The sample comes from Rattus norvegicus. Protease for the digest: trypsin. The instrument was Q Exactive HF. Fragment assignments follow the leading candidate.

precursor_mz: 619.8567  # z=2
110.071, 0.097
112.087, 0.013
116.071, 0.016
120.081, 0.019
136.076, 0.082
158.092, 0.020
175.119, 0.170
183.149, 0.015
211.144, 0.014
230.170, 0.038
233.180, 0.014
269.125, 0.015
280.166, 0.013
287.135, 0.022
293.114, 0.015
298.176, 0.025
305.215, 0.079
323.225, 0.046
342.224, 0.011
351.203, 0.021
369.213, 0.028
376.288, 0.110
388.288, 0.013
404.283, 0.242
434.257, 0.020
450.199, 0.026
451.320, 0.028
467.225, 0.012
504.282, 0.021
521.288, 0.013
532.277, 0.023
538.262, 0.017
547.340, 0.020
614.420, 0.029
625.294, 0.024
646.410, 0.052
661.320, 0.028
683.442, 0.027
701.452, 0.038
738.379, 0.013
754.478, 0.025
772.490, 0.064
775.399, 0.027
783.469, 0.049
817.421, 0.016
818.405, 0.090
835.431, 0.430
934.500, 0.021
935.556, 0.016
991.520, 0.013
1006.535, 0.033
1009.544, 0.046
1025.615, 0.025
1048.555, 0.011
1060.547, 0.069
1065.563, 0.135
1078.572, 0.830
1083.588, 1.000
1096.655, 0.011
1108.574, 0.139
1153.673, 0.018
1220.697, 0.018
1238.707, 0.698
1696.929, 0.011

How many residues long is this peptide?
The peptide has 8 residues.

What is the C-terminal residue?
R, that is, arginine.

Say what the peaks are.
112.087 = immonium R-NH3, 136.076 = immonium Y, 158.092 = y1-NH3, 175.119 = y1, 280.166 = int PLS-H2O, 287.135 = y2-NH3, 298.176 = int PLS, 305.215 = intact tag, 369.213 = int PLSA, 376.288 = a1, 404.283 = b1, 450.199 = y3-NH3, 467.225 = y3, 532.277 = int PLSAY, 538.262 = y4, 614.420 = b3, 625.294 = y5, 661.320 = int PLSAYE, 683.442 = b4-H2O, 701.452 = b4, 738.379 = y6, 754.478 = b5-H2O, 772.490 = b5, 817.421 = y7-H2O, 818.405 = y7-NH3, 835.431 = y7, 935.556 = b6, 1238.707 = prec

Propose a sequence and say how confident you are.
(+304.21)-VPLSAYER (confidence 99%)

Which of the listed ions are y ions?
y1, y3, y4, y5, y6 and y7.